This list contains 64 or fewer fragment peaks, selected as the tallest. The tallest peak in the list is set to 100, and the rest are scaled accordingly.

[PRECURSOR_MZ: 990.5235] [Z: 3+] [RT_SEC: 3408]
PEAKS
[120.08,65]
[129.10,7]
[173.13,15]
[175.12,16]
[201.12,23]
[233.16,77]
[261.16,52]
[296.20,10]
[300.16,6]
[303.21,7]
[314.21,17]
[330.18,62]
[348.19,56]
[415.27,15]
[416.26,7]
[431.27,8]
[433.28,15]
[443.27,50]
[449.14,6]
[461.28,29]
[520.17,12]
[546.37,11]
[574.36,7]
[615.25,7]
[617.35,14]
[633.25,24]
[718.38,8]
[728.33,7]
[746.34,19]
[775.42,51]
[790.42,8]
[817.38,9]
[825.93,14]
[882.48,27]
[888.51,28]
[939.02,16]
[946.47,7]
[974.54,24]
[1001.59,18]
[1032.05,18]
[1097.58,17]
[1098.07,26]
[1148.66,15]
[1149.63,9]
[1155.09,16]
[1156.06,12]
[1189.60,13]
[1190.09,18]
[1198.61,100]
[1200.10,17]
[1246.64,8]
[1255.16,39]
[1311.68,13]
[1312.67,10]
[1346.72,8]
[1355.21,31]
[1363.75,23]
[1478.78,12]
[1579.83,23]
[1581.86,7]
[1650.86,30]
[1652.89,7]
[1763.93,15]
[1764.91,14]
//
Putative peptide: FLSLISDMDALLATDSQFLLGTWQKR (almost certain, 99%)
Modified residues: none
Elemental formula: C135H213N33O40S
Monoisotopic mass: 2968.5368 Da
Precursor mass error: +4.0 ppm
Backbone bonds with an ion: 22 of 25
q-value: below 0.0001
Organism: Akkermansia muciniphila
Measured neutral mass: 2968.549 Da
Order not fixed by the main ion series: F1-L2, S16-Q17, G21-T22
Peak labels: 175.12 (y1); 303.21 (y2); 431.27 (y3); 617.35 (y4); 775.42 (y6); 888.51 (y7); 1001.59 (y8); 1148.66 (y9); 1363.75 (y11); 1478.78 (y12); 1579.83 (y13); 790.42 (y13^2+); 1650.86 (y14); 825.93 (y14^2+); 1763.93 (y15); 882.48 (y15^2+); 939.02 (y16^2+); 974.54 (y17^2+); 1032.05 (y18^2+); 1097.58 (y19^2+); 1155.09 (y20^2+); 1198.61 (y21^2+); 1255.16 (y22^2+); 1311.68 (y23^2+); 1355.21 (y24^2+); 261.16 (b2); 348.19 (b3); 461.28 (b4); 574.36 (b5); 1346.72 (y11-17); 1189.60 (y21-18^2+); 1190.09 (y21-17^2+); 1246.64 (y22-17^2+); 330.18 (b3-18); 443.27 (b4-18); 233.16 (a2); 433.28 (a4); 546.37 (a5); 173.13 (internal-LS-28); 201.12 (internal-LS); 296.20 (internal-LSL-18); 300.16 (internal-DAL); 314.21 (internal-LSL); 449.14 (internal-SDMD); 120.08 (imm. F); 1098.07 (y19^2+ 13C)

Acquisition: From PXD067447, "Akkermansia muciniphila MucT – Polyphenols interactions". Sample species: Akkermansia muciniphila ATCC BAA-835. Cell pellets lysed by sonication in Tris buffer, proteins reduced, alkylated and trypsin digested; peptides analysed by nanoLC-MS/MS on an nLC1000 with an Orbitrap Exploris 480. Sample details: strain: MucT (ATCC BAA-835); material: cells; medium: basal medium; treatment: vehicle control; time: 21 h. Proteins were subjected to digestion with trypsin. Peptides were fragmented with HCD and the spectra were recorded on Orbitrap Exploris 480.